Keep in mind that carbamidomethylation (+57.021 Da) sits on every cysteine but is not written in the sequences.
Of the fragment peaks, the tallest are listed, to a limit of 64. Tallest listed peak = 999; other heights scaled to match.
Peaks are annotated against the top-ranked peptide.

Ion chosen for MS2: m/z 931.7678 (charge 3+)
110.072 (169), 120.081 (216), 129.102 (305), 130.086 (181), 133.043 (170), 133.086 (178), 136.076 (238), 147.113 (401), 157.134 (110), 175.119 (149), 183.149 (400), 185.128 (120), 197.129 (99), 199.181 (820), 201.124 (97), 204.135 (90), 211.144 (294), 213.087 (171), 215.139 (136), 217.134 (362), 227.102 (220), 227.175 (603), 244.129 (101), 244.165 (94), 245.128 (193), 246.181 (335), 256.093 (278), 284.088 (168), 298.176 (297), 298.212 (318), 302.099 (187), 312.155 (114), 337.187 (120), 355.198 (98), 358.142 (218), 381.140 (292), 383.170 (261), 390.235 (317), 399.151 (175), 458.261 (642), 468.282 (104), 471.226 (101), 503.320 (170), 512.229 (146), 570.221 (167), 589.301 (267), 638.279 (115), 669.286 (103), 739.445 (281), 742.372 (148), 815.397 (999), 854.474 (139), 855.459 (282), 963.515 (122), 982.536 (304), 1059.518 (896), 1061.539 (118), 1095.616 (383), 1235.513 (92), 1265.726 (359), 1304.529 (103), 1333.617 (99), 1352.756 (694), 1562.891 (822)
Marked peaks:
147.11,y1
246.18,y2
458.26,y4
589.30,y5
815.40,y7
1059.52,y9
227.18,b2
298.21,b3
1333.62,b12
129.10,y1-H2O
130.09,y1-NH3
199.18,a2
312.16,internal PDV
358.14,internal PEM
471.23,internal PFPE
570.22,internal PEMPD
669.29,internal PEMPDV
110.07,Imm-H
120.08,Imm-F
133.04,Imm-C(cam)
136.08,Imm-Y
Top hit: LLAAYDEHFGTDQCIPFPEMPDVK (0.90)
Mods: only the fixed ones
Theoretical neutral mass: 2792.2826 Da
Precursor error: -0.4 ppm
Explained intensity: 44%
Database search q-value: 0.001
Protein match: Uncharacterized protein LOC118281166 (LOC118281166, A0A9R0E043)
Protein positions: 358-381
Measured neutral mass: 2792.282 Da
Residues whose order the peaks leave open: A4-D12, Q13-I15, P16-F17, P18-E19, P21-D22

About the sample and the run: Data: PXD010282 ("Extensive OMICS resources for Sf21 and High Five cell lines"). Species in the dataset: Spodoptera frugiperda and Trichoplusia ni. The protease used was trypsin. Fragments with a clear isotope pattern were recalculated as singly charged ions.